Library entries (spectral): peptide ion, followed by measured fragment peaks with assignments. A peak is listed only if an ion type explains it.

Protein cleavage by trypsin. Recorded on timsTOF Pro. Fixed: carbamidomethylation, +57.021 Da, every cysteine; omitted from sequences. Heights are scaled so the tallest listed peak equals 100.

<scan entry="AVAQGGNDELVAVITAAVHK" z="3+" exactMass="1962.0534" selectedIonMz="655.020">
<masses>237.133 343.195 454.274 525.314 626.367 696.282 739.441 838.501 842.355 888.467 909.539 938.433 955.444 1008.610 1125.552 1593.850 1704.916 1792.956</masses>
<heights>9 8 10 11 21 8 46 12 22 19 58 23 62 51 17 100 18 37</heights>
<ann>"int. VH" "int. TAAV" "y4" "y5" "y6" "b8-NH3" "y7" "y8" "b9" "y18-NH3²⁺" "y9" "b10-NH3" "b10" "y10" "b12" "y16" "y17-NH3" "y18"</ann>
</scan>
Confidence: very high, 99%

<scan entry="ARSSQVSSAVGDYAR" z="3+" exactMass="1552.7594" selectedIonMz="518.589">
<masses>228.145 392.193 402.207 409.219 515.770 524.249 530.268 581.262 629.336 680.331 698.364 716.364 751.367 785.378 803.397 820.386 838.403 874.431 925.433 973.496</masses>
<heights>8 9 15 29 8 24 64 81 46 100 15 26 35 46 35 42 65 57 53 9</heights>
<ann>"b2" "y3-NH3" "b4" "y3" "b11²⁺" "y4" "b5" "y5" "b6" "y6" "b7-H2O" "b7" "y7" "b8-H2O" "b8" "y8-H2O" "y8" "b9" "y9" "b10"</ann>
</scan>
Confidence: very high, 99%